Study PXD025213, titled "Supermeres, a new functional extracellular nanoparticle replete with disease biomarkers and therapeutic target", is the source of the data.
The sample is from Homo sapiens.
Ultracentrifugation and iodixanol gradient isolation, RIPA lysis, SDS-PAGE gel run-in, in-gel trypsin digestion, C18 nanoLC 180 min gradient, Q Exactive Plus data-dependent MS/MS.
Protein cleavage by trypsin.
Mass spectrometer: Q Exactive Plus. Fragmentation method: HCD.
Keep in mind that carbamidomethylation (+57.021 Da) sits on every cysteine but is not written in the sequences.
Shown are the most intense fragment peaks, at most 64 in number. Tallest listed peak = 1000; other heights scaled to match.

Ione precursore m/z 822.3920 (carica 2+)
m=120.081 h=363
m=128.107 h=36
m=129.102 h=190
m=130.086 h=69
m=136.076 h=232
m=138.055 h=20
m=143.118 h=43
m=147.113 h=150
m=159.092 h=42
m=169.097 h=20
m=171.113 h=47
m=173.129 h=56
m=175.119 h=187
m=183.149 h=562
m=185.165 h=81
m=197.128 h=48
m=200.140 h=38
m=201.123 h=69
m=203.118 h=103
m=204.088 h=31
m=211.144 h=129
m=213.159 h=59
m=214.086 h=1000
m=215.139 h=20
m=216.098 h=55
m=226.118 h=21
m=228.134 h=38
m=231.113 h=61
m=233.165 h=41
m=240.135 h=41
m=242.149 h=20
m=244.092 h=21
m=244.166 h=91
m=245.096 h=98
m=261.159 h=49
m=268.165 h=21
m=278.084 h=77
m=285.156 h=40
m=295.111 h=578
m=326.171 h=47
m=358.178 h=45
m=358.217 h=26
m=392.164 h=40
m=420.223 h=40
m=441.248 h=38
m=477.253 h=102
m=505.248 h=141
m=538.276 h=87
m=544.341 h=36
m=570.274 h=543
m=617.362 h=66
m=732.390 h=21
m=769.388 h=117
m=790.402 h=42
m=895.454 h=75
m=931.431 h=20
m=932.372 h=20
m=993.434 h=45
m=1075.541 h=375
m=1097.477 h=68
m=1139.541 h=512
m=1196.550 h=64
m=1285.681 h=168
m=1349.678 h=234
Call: FM[Oxidation]PIPM[Oxidation]YDASQALK
Conf.: 99%
Other candidates: none close
Chemical formula: C74H114N16O22S2 | Mass error: -2.5 ppm | Matched intensity: 52% | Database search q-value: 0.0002 | Source protein: F-actin-uncapping protein LRRC16A (CARMIL1, Q5VZK9) | Protein positions: 631-644 | Organism: Homo sapiens | Order not shown by the fragments: F1-M2, P5-M6, A9-L13
Assigned peaks:
ion	m/z
F immonium	120.081
y1-H2O	129.102
y1-NH3	130.086
Y immonium	136.076
y1	147.113
b2-CH4SO	231.113
b2	295.111
int M[Oxidation]PI	358.178
b3	392.164
b4-CH4SO	441.248
a4	477.253
b4	505.248
y10-CH4SO 2+	538.276
y10 2+	570.274
y6	617.362
y7	732.390
y8	895.454
y10-CH4SO	1075.541
y10	1139.541
y12-CH4SO	1285.681
y12	1349.678